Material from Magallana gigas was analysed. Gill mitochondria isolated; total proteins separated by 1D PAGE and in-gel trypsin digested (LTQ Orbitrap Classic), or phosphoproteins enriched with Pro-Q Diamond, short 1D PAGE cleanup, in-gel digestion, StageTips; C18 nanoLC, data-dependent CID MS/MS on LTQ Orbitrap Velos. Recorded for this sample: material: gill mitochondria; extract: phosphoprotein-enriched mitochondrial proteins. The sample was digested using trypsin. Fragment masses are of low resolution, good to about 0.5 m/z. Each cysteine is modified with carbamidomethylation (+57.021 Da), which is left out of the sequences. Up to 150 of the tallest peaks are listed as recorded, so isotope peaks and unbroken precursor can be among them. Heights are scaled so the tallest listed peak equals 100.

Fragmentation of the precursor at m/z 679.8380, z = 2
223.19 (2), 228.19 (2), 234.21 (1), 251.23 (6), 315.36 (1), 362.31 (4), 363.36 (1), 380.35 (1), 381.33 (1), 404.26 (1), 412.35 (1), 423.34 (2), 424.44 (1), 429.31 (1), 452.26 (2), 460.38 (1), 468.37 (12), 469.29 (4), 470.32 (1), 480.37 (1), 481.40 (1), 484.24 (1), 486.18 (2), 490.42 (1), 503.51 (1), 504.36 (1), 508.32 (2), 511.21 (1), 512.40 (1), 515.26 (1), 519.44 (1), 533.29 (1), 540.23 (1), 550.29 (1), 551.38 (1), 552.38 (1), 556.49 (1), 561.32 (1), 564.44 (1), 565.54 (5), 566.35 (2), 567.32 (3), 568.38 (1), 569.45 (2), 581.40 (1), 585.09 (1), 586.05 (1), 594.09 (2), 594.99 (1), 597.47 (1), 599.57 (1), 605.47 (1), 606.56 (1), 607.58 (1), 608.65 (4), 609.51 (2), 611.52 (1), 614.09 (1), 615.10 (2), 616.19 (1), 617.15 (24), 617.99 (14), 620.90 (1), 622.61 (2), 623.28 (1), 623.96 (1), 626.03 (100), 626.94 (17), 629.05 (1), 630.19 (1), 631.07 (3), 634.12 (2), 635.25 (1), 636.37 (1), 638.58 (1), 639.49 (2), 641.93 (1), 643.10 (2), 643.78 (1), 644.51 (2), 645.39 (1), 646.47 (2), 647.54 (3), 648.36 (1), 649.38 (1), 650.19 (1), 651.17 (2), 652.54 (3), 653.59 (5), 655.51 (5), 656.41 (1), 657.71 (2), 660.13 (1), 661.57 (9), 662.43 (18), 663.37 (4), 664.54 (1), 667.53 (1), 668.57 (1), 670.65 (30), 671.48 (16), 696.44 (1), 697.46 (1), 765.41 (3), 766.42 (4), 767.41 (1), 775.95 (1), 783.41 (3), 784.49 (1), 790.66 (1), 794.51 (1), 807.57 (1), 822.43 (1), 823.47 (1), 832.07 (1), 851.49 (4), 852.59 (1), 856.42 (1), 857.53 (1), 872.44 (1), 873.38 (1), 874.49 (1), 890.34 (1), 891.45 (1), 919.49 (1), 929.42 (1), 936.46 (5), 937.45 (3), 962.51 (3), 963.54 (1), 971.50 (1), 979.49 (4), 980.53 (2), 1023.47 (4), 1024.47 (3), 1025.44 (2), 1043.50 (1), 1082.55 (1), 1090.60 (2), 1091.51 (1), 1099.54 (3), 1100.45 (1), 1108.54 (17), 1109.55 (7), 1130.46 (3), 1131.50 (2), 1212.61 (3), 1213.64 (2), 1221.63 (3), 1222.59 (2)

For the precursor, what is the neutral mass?
1357.661 Da [(m/z − 1.00728) × 2].

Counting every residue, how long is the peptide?
A total of 11 residues.

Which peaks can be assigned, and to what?
mz,ion
251.23,b2
362.31,b3-H2O
363.36,b3-H2O M+1
423.34,y3
424.44,y3 M+1
662.43,y5-H2O or b6-NH3
670.65,p-H2O++
851.49,y7
852.59,y7 M+1
936.46,b8
937.45,b8 M+1
962.51,y8-NH3
963.54,y8-NH3 M+1
979.49,y8
980.53,y8 M+1
1090.60,y9-H2O
1091.51,y9-H2O M+1
1099.54,b9
1100.45,b9 M+1
1108.54,y9
1109.55,y9 M+1
1212.61,b10
1213.64,b10 M+1
1221.63,y10
1222.59,y10 M+1

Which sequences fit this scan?
#1 HLEQGNQEYLK [99%]

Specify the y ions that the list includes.
y3, y7, y8, y9 and y10.